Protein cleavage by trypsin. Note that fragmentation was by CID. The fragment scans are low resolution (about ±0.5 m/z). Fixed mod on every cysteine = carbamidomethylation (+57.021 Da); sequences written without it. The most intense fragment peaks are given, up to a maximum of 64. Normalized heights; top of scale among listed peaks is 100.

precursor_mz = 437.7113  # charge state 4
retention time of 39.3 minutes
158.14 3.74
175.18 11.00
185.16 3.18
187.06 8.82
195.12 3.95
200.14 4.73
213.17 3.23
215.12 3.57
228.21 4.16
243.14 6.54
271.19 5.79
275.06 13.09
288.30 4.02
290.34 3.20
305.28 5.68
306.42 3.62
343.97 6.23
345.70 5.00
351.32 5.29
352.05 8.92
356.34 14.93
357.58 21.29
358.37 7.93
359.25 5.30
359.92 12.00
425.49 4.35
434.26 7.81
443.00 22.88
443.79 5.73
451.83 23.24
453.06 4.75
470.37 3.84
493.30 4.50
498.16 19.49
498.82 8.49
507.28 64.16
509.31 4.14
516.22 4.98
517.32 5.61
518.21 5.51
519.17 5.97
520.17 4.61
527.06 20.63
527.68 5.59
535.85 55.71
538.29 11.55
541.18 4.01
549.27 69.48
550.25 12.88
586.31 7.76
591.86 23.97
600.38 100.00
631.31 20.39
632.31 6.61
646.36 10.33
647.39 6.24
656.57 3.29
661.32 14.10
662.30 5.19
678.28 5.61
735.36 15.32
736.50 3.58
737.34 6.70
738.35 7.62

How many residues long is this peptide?
Number of residues: 15.

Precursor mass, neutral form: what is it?
Subtract 1.00728 from the m/z and multiply the result by 4: 1746.816 Da.

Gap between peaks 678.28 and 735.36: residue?
Between the peaks lies a gap of 57.08, matching glycine (G), for which the residue mass is 57.02.

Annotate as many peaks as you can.
175.18 y1; 549.27 y4; 678.28 y5; 735.36 y6; 737.34 y13^2+; 275.06 b2; 541.18 b4; 356.34 b6^2+; 443.00 b8^2+; 507.28 b9^2+; 535.85 b10^2+; 357.58 b10^3+; 600.38 b11^2+; 661.32 y5-17; 498.16 b9-18^2+; 527.06 b10-18^2+ or b10-17^2+; 550.25 y4 M+1; 662.30 y5-17 M+1; 736.50 y6 M+1

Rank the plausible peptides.
HHHEVASSQGEINFR
How sure: 99%

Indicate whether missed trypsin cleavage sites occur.
No.

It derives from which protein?
Glutamine synthetase (B9G79_16980, A0A1Z3NCI2, Bdellovibrio bacteriovorus), residues 210 to 224.

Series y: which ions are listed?
y1, y4, y5, y6 and y13.